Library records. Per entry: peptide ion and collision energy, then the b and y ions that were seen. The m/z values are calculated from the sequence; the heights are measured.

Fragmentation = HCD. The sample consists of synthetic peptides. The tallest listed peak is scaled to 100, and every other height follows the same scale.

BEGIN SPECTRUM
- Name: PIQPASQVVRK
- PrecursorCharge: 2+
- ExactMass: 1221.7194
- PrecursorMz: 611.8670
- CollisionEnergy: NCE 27
- 147.113   7 (y1+)
- 211.144   24 (b2+)
- 303.214   4 (y2+)
- 339.203   71 (b3+)
- 442.769   5 (y8++)
- 506.799   31 (y9++)
- 507.293   13 (b5+)
- 538.814   4 (b10++)
- 563.341   5 (y10++)
- 716.441   4 (y6+)
- 787.478   4 (y7+)
- 821.452   11 (b8+)
- 884.531   100 (y8+)
- 1012.590   18 (y9+)
END SPECTRUM

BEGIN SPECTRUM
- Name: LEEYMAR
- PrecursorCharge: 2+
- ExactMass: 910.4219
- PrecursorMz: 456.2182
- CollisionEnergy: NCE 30
- 175.119   9 (y1+)
- 243.134   27 (b2+)
- 246.156   9 (y2+)
- 270.634   1 (y4++)
- 372.177   3 (b3+)
- 377.197   12 (y3+)
- 540.260   34 (y4+)
- 669.302   100 (y5+)
- 798.345   50 (y6+)
END SPECTRUM

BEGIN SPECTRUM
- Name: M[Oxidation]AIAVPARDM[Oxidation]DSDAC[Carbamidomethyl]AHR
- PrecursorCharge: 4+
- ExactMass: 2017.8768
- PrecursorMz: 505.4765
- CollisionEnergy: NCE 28
- 175.119   7 (y1+)
- 219.080   20 (b2+)
- 272.126   5 (y4++)
- 307.645   9 (y5++)
- 312.178   8 (y2+)
- 332.164   26 (b3+)
- 383.215   14 (y3+)
- 403.201   7 (b4+)
- 408.674   4 (y7++)
- 502.269   3 (b5+)
- 506.546   86 (y13+++)
- 539.568   14 (y14+++)
- 543.246   16 (y4+)
- 563.247   2 (y15+++)
- 600.942   4 (y16+++)
- 602.278   1 (b11++)
- 614.283   12 (y5+)
- 703.308   2 (b13++)
- 710.788   4 (y12++)
- 729.310   5 (y6+)
- 759.315   100 (y13++)
- 808.849   9 (y14++)
- 816.342   3 (y7+)
- 844.367   14 (y15++)
END SPECTRUM

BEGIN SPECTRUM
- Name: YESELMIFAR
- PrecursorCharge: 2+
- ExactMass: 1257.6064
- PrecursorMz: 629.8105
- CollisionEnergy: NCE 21
- 175.119   4 (y1+)
- 246.156   7 (y2+)
- 293.113   71 (b2+)
- 380.145   9 (b3+)
- 393.224   22 (y3+)
- 483.758   3 (y8++)
- 506.309   20 (y4+)
- 509.188   9 (b4+)
- 548.279   1 (y9++)
- 622.272   9 (b5+)
- 637.349   38 (y5+)
- 750.433   24 (y6+)
- 753.312   7 (b6+)
- 866.396   5 (b7+)
- 879.476   12 (y7+)
- 966.508   100 (y8+)
- 1013.465   2 (b8+)
- 1095.550   7 (y9+)
END SPECTRUM

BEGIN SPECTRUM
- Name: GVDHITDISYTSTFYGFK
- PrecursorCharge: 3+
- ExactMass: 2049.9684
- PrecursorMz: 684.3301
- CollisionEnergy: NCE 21
- 147.113   10 (y1+)
- 294.181   5 (y2+)
- 351.203   15 (y3+)
- 369.674   2 (b7++)
- 425.211   7 (y7++)
- 426.217   10 (b8++)
- 469.733   28 (b9++)
- 475.735   26 (y8++)
- 514.266   18 (y4+)
- 522.267   5 (b5+)
- 551.264   16 (b10++)
- 557.266   30 (y9++)
- 600.782   8 (y10++)
- 601.788   52 (b11++)
- 623.315   5 (b6+)
- 645.304   2 (b12++)
- 661.334   31 (y5+)
- 738.342   28 (b7+)
- 762.382   43 (y6+)
- 849.414   100 (y7+)
- 851.426   54 (b8+)
- 938.458   52 (b9+)
- 950.462   95 (y8+)
- 952.939   2 (b17++)
- 1101.521   16 (b10+)
- 1113.525   23 (y9+)
- 1200.557   11 (y10+)
- 1202.569   5 (b11+)
END SPECTRUM

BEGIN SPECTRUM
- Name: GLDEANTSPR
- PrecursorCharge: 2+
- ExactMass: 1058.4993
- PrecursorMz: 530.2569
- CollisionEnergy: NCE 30
- 171.113   36 (b2+)
- 175.119   3 (y1+)
- 272.172   20 (y2+)
- 286.140   35 (b3+)
- 359.204   27 (y3+)
- 415.182   8 (b4+)
- 445.204   4 (y8++)
- 460.251   28 (y4+)
- 486.219   5 (b5+)
- 501.746   3 (y9++)
- 574.294   68 (y5+)
- 645.331   78 (y6+)
- 774.374   40 (y7+)
- 889.401   100 (y8+)
END SPECTRUM

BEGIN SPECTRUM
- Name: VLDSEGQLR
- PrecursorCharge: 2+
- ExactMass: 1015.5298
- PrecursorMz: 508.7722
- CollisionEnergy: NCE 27
- 175.119   2 (y1+)
- 213.160   26 (b2+)
- 288.203   2 (y2+)
- 328.187   8 (b3+)
- 415.219   1 (b4+)
- 459.238   4 (y8++)
- 473.283   14 (y4+)
- 602.326   8 (y5+)
- 689.358   23 (y6+)
- 804.385   100 (y7+)
- 917.469   13 (y8+)
END SPECTRUM